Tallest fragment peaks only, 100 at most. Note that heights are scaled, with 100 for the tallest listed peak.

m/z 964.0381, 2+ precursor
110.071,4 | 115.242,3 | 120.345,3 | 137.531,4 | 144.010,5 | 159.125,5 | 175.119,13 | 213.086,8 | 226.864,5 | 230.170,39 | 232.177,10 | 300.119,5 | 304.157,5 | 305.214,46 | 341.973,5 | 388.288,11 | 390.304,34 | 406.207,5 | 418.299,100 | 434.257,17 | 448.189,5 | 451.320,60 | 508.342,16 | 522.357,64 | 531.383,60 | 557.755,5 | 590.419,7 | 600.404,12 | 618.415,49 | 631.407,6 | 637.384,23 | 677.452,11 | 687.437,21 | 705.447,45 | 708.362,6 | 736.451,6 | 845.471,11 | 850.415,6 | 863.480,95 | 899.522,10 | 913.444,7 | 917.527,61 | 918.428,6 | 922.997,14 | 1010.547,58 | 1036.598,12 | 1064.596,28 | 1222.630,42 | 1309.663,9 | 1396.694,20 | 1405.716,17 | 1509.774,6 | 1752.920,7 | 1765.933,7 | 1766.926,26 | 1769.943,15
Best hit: [TMTpro]-LLSSPDFPEDAK[TMTpro]
Assignment confidence: 0.99
PTMs: a TMTpro tag on the N-terminus and a TMTpro tag on K12; Molecular formula: C75[13C]14H141N15[15N]4O27; Monoisotopic mass: 1926.0595 Da; Matched intensity: 78%; Bond coverage: 9 of 11; Organism: Mus musculus; Order taken from the database: P5-D6, P8-E9
What each peak is: internal PD = 213.09 | internal SPD = 300.12 | tag ion = 305.21 | a1 = 390.30 | b1 = 418.30 | y1 = 451.32 | y2 = 522.36 | b2 = 531.38 | a3 = 590.42 | b3-H2O = 600.40 | b3 = 618.42 | y3 = 637.38 | a4 = 677.45 | b4-H2O = 687.44 | b4 = 705.45 | y5-H2O = 845.47 | y5 = 863.48 | b6-H2O = 899.52 | b6 = 917.53 | y6 = 1010.55 | a7 = 1036.60 | b7 = 1064.60 | y8 = 1222.63 | y9 = 1309.66 | y10 = 1396.69 | b10 = 1405.72 | y11 = 1509.77

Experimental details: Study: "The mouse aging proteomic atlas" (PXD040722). Organism: Mus musculus. enzyme=trypsin. Data were collected on Orbitrap Fusion Lumos.